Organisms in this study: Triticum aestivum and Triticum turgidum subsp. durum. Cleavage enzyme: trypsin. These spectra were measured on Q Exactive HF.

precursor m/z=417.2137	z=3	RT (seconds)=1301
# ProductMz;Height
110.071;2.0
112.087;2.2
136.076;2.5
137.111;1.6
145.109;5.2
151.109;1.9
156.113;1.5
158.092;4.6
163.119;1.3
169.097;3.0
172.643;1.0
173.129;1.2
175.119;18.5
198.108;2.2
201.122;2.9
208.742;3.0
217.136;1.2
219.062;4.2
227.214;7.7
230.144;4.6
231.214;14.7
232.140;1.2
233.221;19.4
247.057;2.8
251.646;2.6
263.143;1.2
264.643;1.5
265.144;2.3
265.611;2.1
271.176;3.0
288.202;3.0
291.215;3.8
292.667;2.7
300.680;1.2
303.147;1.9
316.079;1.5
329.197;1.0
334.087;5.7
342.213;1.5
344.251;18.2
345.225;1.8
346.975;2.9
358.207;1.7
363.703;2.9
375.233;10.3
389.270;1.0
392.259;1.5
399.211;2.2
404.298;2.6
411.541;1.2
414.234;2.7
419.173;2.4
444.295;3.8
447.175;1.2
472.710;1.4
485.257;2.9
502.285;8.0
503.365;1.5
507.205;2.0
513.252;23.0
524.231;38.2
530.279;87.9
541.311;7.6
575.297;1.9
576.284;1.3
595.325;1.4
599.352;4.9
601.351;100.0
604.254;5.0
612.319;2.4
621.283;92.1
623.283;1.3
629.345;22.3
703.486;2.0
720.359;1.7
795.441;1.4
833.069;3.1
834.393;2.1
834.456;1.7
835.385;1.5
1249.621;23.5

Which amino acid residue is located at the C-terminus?
Arginine, R.

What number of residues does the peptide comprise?
The peptide is 9 residues long.

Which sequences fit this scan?
(itraq4)-RDNVPC(mmts)SLR (high)

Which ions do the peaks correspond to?
175.12 y1+ +R
288.20 y2+ +L
375.23 y3+ +S
524.23 y4+ +C(mmts)
621.28 y5+ +P
720.36 y6+ +V
834.39 y7+ +N
151.11 b1++ +(itraq4)-R
530.28 b3+ +DN
629.35 b4+ +V
363.70 b5++ +P
158.09 y1-NH3+
271.18 y2-NH3+
358.21 y3-NH3+
507.21 y4-NH3+
604.25 y5-NH3+
399.21 b2-NH3+
513.25 b3-NH3+
612.32 b4-NH3+
472.71 b7-H2O++
502.29 a3+
601.35 a4+
411.54 p-NH3+++
1249.62 p+
173.13 int SL-CO
201.12 int SL
219.06 int PC(mmts)-CO
247.06 int PC(mmts)
316.08 int PC(mmts)S-H2O
334.09 int PC(mmts)S
447.18 int PC(mmts)SL
112.09 Imm-R-NH3
145.11 whole tag

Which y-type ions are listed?
y1, y2, y3, y4, y5, y6 and y7.

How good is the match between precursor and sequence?
The m/z should be 417.2136 in theory, so the error is +0.3 ppm.

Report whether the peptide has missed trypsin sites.
n = 1; after R1.